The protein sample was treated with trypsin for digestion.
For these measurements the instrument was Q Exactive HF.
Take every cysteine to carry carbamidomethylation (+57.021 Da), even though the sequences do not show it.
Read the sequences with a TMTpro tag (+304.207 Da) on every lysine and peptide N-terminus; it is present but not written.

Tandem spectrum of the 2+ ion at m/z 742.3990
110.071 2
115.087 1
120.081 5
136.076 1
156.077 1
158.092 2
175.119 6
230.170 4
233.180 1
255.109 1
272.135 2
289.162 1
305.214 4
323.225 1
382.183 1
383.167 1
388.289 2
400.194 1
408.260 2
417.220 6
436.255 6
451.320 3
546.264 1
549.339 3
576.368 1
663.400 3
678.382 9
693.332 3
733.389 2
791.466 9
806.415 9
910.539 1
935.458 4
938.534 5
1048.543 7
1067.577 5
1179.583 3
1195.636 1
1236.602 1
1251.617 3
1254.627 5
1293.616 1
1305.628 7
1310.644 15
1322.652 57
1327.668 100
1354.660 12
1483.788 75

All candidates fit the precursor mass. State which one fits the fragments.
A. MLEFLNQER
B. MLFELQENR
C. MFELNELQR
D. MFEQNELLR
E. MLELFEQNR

E
A count of matched b and y ions gives 9 for A, 9 for B, 3 for C, 3 for D and 15 for E.

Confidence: almost certain, 99%
Peak assignments:
| m/z | ion |
|---|---|
| 1483.788 | parent |
| 791.466 | b4 |
| 678.382 | b3 |
| 806.415 | y6 |
| 1048.543 | y8 |
| 417.220 | y3 |
| 436.255 | b1 |
| 175.119 | y1 |
| 120.081 | imm F |
| 1067.577 | b6 |
| 938.534 | b5 |
| 305.214 | tag ion |
| 935.458 | y7 |
| 693.332 | y5 |
| 549.339 | b2 |
| 408.260 | a1 |
| 272.135 | y2-NH3 |
| 733.389 | parent-H2O++ |
| 158.092 | y1-NH3 |
| 546.264 | y4 |
| 400.194 | y3-NH3 |
| 289.162 | y2 |
| 910.539 | a5 |
| 1195.636 | b7 |